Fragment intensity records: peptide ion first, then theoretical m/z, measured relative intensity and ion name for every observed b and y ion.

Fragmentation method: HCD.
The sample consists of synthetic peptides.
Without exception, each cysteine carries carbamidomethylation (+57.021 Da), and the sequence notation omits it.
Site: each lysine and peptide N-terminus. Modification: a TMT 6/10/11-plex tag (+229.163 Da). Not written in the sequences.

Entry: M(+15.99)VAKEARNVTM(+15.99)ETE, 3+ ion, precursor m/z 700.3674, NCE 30
148.060 ... 43 "y1";
249.108 ... 86 "y2";
377.206 ... 14 "b1";
517.309 ... 100 "b5++";
737.434 ... 14 "b9++";
787.958 ... 14 "b10++";
861.476 ... 14 "b11++";
925.997 ... 29 "b12++";
1066.483 ... 29 "y9"

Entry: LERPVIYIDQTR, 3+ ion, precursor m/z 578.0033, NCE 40
175.119 ... 79 "y1";
276.167 ... 9 "y2";
314.703 ... 26 "b3++";
343.254 ... 34 "b1";
363.229 ... 3 "b4++";
404.225 ... 100 "y3";
412.763 ... 11 "b5++";
469.305 ... 24 "b6++";
472.297 ... 32 "b2";
519.252 ... 26 "y4";
550.837 ... 49 "b7++";
607.379 ... 11 "b8++";
628.398 ... 7 "b3";
630.857 ... 8 "y10++";
632.336 ... 30 "y5";
664.892 ... 89 "b9++";
695.378 ... 3 "y11++";
728.922 ... 8 "b10++";
795.400 ... 63 "y6";
908.484 ... 36 "y7";
937.603 ... 5 "b6";
1007.552 ... 9 "y8";
1100.667 ... 9 "b7";
1104.605 ... 46 "y9";
1328.778 ... 4 "b9"

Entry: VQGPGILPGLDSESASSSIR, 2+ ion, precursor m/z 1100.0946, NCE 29
175.119 ... 14 "y1";
288.203 ... 2 "y2";
329.239 ... 43 "b1";
375.235 ... 2 "y3";
457.297 ... 45 "b2";
462.267 ... 3 "y4";
514.319 ... 30 "b3";
549.299 ... 5 "y5";
611.371 ... 1 "b4";
620.336 ... 3 "y6";
653.318 ... 2 "y13++";
668.393 ... 13 "b5";
707.368 ... 18 "y7";
709.860 ... 1 "y14++";
781.477 ... 53 "b6";
836.411 ... 2 "y8";
843.439 ... 4 "y17++";
894.561 ... 83 "b7";
923.443 ... 64 "y9";
935.979 ... 3 "y19++";
991.614 ... 1 "b8";
1038.470 ... 9 "y10";
1048.635 ... 2 "b9";
1151.554 ... 3 "y11";
1161.719 ... 6 "b10";
1208.575 ... 7 "y12";
1276.746 ... 28 "b11";
1305.628 ... 100 "y13";
1363.778 ... 2 "b12";
1418.712 ... 35 "y14";
1492.821 ... 8 "b13";
1531.796 ... 4 "y15";
1579.853 ... 1 "b14";
1588.818 ... 4 "y16";
1650.890 ... 3 "b15";
1685.870 ... 21 "y17";
1742.892 ... 25 "y18";
1870.950 ... 16 "y19";
1911.986 ... 2 "b18"